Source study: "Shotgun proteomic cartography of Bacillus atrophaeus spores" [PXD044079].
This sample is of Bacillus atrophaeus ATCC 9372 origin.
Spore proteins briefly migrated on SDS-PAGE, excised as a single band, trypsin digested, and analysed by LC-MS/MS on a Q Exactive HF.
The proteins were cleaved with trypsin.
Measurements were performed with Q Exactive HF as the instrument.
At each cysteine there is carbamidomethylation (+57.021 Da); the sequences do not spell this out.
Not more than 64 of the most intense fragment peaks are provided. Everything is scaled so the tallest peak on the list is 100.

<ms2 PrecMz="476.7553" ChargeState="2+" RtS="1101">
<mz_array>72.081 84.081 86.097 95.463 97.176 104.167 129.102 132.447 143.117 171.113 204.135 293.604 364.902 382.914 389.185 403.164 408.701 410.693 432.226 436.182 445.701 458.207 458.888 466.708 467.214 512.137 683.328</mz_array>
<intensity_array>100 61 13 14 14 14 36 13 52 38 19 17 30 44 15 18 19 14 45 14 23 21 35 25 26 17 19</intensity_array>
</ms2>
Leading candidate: VAVNHPMGK - 99%
Modifications: none
Elemental formula: C41H69N13O11S
Mass error: +0.0 ppm
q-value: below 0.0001
Taxon: Bacillus atrophaeus
Peak labels: 72.081 is imm V, 84.081 is imm K-NH3, 143.117 is a2, 432.226 is y4, 171.113 is b2, 129.102 is y1-H2O, 204.135 is y2, 683.328 is y6